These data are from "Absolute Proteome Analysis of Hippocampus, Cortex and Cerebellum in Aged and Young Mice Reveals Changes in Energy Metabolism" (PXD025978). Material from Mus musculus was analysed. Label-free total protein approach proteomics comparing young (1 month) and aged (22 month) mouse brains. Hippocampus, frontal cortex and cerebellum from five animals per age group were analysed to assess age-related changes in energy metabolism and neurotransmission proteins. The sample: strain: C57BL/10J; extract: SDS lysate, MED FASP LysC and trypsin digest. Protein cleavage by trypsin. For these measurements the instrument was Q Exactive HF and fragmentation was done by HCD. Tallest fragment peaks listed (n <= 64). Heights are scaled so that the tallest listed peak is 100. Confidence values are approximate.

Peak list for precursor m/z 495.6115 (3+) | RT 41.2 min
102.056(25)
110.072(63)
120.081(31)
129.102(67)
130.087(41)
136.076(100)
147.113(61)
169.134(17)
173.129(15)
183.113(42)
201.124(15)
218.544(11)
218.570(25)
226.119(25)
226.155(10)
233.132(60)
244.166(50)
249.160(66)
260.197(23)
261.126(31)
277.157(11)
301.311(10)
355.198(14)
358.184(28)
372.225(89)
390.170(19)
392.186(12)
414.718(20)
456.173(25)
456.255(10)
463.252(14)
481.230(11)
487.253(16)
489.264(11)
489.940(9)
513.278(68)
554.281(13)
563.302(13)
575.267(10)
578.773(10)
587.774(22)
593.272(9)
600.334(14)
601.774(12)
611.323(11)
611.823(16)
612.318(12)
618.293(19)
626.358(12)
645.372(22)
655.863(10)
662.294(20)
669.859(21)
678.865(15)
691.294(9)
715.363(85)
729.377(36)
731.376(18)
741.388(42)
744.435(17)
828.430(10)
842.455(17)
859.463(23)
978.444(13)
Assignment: REGLGLDVERVNK
Estimated confidence: very high
Modifications: none
Theoretical neutral mass: 1483.8107 Da
Error: +1.3 ppm
Bonds covered: 8 of 12
Species: Mus musculus
Residues the ladder does not order: R1-E2, G3-L4, E9-R10, V11-N12
What each peak is: y(1) (147.113), y(5) (645.372), y(6) (744.435), y(7) (859.463), y(11)^2 (600.334), b(4) (456.255), b(5) (513.278), b(6) (626.358), b(7) (741.388), b(10)^2 (563.302), b(12)^2 (669.859), y(1)-H2O (129.102), y(1)-NH3 (130.087), y(12)-H2O^2 (655.863), prec-NH3^3 (489.940), imm. E (102.056)
Probably mixed in: M[Oxidation]LEIDPQK (2+), giving b(2) (261.126), y(3) (372.225), b(3) (390.170), y(4) (487.253), y(6) (729.377), y(7) (842.455)